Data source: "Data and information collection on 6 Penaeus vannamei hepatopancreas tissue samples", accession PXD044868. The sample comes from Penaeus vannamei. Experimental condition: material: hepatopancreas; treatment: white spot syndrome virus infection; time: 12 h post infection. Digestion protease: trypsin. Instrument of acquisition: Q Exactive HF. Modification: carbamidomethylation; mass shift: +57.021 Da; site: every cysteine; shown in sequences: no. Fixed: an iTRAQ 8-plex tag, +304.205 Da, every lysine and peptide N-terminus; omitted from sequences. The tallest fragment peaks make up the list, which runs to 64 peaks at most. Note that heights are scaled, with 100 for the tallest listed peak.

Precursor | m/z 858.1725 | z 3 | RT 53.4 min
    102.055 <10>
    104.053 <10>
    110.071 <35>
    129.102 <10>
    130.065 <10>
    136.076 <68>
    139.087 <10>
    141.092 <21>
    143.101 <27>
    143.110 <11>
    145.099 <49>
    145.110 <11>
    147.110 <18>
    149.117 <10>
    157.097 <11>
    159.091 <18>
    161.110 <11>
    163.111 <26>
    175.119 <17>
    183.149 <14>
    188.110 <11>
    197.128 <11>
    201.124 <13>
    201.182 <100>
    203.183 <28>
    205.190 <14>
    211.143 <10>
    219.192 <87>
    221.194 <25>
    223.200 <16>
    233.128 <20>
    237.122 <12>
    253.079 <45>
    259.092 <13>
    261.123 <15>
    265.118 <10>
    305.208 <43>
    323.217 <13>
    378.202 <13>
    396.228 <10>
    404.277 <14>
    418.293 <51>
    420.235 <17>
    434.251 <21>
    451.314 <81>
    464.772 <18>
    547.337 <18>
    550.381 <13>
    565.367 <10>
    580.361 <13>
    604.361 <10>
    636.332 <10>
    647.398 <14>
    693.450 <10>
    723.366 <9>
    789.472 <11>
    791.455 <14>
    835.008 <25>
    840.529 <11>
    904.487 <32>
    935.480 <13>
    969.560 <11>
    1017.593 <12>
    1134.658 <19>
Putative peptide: IELEDGPLKEFLEK [99%]
Molecular formula: C97[13C]21H194N25[15N]3O34; Calculated mass: 2571.4928 Da; Share of listed intensity explained: 20%; Bonds covered: 9 of 13; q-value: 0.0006; Neutral mass: 2571.496 Da; Residues the ladder does not order: L3-E4, G6-K9
Labelled peaks:
- y1 +K, 451.314
- y2 +E, 580.361
- y3 +L, 693.450
- y4 +F, 840.529
- y5 +E, 969.560
- y9^2, 835.008
- b1 +I, 418.293
- b2 +E, 547.337
- b4 +LE, 789.472
- b5 +D, 904.487
- immonium E, 102.055